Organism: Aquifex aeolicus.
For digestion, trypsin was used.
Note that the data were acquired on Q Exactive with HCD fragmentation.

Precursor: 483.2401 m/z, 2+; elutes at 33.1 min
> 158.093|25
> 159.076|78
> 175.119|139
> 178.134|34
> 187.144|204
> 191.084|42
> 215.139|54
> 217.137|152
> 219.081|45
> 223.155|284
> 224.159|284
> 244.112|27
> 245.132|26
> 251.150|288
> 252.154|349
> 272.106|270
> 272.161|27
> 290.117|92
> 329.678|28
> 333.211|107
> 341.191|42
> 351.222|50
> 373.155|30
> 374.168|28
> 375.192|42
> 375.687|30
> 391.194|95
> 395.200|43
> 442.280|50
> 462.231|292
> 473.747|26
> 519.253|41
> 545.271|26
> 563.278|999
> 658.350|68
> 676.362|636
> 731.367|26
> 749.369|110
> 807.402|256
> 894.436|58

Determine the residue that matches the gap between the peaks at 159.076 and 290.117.
gap=131.041; residue=methionine (M); residue mass=131.040

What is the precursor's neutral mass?
964.466 Da. Working: subtract the proton mass 1.00728 from the m/z, then multiply by 2.

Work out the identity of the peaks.
175.119 y1, 391.194 y3, 462.231 y4, 563.278 y5, 676.362 y6, 807.402 y7, 894.436 y8, 159.076 b2, 290.117 b3, 158.093 y1-17, 374.168 y3-17, 545.271 y5-18, 658.350 y6-18, 329.678 y6-18^2, 395.200 y7-18^2, 272.106 b3-18, 187.144 internal LT-28, 191.084 internal SM-28, 215.139 internal LT, 217.137 internal ML-28, 219.081 internal SM, 245.132 internal ML

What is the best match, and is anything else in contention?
{"ASMLTASER": "99%"}

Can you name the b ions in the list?
b2 and b3.

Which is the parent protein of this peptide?
Probable inorganic carbon transporter subunit DabA (dabA, O67026), residues 791 to 799.